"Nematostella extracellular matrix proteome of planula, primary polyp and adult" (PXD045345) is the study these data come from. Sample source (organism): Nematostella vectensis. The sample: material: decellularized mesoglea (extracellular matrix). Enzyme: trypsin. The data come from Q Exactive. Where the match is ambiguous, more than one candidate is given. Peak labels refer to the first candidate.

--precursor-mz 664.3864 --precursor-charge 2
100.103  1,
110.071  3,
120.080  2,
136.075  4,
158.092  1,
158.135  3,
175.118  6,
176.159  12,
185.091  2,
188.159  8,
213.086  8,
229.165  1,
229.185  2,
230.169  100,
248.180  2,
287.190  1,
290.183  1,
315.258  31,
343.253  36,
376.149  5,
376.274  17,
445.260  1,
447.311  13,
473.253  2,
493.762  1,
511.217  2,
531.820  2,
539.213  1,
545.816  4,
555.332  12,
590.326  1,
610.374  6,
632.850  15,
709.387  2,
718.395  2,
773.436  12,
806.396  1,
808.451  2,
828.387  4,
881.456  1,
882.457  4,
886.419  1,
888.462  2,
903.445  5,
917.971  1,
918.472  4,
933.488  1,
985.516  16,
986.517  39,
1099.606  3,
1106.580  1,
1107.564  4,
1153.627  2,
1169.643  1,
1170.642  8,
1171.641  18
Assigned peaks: 376.274 is y1 | 447.311 is y2 | 610.374 is y3 | 773.436 is y4 | 888.462 is y5 | 985.516 is y6 | 343.253 is b1 | 555.332 is b3 | 718.395 is b4 | 881.456 is b5 | 315.258 is a1 | 376.149 is internal PDY | 539.213 is internal PDYY | 136.075 is Imm-Y | 230.169 is intact tag
Call: [TMT6plex]-LPDYYAK[TMT6plex]
Match probability: 99%
Theoretical neutral mass: 1326.7589 Da; Mass error: -0.5 ppm; Observed mass: 1326.758 Da; Order not shown by the fragments: none